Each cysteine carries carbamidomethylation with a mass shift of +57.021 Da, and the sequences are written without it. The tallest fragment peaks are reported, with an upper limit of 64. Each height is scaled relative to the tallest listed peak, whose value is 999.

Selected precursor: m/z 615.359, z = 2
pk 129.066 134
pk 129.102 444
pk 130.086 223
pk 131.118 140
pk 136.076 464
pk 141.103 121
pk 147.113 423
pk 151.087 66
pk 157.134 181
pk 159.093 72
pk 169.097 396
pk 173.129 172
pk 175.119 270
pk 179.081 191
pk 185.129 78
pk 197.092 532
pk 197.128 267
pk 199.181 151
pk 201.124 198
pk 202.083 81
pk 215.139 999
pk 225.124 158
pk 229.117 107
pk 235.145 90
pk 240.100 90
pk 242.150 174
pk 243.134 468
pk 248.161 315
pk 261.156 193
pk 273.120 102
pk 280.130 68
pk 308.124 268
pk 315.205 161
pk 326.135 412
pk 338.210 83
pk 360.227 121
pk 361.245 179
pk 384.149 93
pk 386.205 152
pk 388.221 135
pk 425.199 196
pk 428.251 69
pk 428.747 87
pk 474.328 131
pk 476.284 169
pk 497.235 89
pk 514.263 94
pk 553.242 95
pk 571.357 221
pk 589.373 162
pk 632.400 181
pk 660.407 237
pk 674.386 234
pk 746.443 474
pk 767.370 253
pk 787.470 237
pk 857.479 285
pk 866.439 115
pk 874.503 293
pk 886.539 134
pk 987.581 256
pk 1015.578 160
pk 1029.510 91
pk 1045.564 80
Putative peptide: ELLQNSALITK
Confidence in the match: 99%
Modifications: none; Formula: C54H96N14O18; Explained intensity: 39%; Backbone bonds with an ion: 8 of 10; Protein: Heat shock protein 75 kDa, mitochondrial (101737543, H9U397); Protein positions: 395-405; Species: Bombyx mori; Measured neutral mass: 1228.703 Da
Fragment annotation:
m/z 129.102: y1-H2O
m/z 130.086: y1-NH3
m/z 147.113: y1
m/z 215.139: a2
m/z 225.124: b2-H2O
m/z 243.134: b2
m/z 248.161: y2
m/z 273.120: internal NSA
m/z 338.210: b3-H2O
m/z 361.245: y3
m/z 386.205: internal NSAL
m/z 428.747: y8-H2O^2+
m/z 474.328: y4
m/z 632.400: y6
m/z 746.443: y7
m/z 857.479: y8-NH3
m/z 874.503: y8
m/z 987.581: y9

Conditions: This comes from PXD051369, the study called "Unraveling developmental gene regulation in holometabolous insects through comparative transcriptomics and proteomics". The sample was obtained from Bombyx mori. Sample details: material: whole animal; time: egg, freshly laid (white); stage: egg. Protease for the digest: trypsin. Instrument used: Orbitrap Exploris 480. Fragmentation used: HCD.